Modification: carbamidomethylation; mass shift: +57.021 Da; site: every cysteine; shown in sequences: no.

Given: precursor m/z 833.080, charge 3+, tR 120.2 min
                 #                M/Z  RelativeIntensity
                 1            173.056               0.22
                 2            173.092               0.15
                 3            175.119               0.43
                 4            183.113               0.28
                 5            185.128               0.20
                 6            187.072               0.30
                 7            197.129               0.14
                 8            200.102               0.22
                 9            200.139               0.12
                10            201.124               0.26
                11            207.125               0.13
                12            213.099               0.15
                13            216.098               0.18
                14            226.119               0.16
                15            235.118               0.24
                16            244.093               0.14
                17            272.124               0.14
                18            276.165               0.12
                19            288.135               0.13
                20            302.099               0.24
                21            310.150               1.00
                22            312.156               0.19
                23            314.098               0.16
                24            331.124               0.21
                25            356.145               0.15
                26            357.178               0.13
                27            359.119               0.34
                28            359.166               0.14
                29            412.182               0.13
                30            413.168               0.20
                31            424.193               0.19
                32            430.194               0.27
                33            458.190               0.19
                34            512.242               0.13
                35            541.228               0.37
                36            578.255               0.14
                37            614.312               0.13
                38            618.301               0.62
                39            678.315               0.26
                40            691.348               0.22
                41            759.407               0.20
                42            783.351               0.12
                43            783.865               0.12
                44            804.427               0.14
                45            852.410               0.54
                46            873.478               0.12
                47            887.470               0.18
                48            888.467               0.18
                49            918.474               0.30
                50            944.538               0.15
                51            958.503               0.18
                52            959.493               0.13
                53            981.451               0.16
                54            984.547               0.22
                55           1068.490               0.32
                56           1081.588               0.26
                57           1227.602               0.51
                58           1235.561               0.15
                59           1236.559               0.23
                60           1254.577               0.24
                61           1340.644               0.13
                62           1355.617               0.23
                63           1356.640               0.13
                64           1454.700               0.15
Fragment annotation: y2 +GH = 213.099, y3 +P = 310.150, y4 +N = 424.193, y11 = 1227.602, y11^2 = 614.312, b2 +DG = 173.056, b3 +E = 302.099, b4 +G = 359.119, b5 +V = 458.190, a4 = 331.124, a5 = 430.194, int. GEG = 244.093, int. PHDVE = 578.255
Top hit: DGEGVVTAADIELPHDVEIINPGH
Posterior probability: 0.90
Runners-up: none
Modifications: none
Share of listed intensity explained: 26%
Bonds covered: 8 of 23
Protein's organism: Cupriavidus metallidurans
Neutral mass: 2496.218 Da

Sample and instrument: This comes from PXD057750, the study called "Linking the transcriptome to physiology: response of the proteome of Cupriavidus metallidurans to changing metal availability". Source organism: Cupriavidus metallidurans CH34. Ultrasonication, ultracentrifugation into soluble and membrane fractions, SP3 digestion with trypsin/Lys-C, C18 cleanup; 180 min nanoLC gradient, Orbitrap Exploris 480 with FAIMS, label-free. Conditions of this sample: medium: Tris-buffered mineral salt medium with sodium gluconate. Proteins were cut into peptides with trypsin. Instrument: Orbitrap Exploris 480, HCD.